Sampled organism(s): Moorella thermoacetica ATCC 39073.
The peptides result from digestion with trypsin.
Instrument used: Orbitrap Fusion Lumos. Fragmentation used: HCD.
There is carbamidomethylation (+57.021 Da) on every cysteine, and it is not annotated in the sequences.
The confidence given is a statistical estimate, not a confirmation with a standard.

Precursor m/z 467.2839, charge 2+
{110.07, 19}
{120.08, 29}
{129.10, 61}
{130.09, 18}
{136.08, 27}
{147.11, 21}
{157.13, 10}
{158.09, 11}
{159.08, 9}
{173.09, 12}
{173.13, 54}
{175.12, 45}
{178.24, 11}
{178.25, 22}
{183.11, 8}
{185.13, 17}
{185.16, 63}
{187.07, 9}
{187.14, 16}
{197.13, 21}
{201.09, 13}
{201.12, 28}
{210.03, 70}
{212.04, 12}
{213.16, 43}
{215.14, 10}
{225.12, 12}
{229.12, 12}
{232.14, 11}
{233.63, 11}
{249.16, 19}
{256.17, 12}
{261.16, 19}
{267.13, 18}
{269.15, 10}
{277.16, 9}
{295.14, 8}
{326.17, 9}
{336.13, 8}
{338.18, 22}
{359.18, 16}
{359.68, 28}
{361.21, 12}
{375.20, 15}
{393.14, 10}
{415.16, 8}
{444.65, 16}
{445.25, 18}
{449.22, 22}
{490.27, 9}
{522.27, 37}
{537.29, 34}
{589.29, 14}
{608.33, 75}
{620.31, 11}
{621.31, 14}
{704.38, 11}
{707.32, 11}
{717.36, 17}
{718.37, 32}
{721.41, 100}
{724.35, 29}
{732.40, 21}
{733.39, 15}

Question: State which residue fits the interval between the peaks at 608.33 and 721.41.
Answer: The distance between the peaks is 113.08, which fits the residue mass of leucine or isoleucine (L/I), 113.08.

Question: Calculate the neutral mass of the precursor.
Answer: 932.553 Da, which is the difference m/z − 1.00728 multiplied by 2.

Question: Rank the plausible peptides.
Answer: LVIAAPHGR (prob. 0.99)

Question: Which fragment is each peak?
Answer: 721.41: y7+, 608.33: y6+, 185.16: a2+, 175.12: y1+, 213.16: b2+, 537.29: y5+, 449.22: y4-NH3+, 110.07: H immonium, 361.21: y7++, 256.17: internal IAA, 232.14: y2+, 704.38: y7-NH3+, 233.63: y4++, 158.09: y1-NH3+, 269.15: y5++

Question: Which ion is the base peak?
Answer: At m/z 721.41: y7+, corresponding to the last 7 residues (IAAPHGR), charge 1+.

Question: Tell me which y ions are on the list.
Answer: y1, y2, y4, y5, y6 and y7.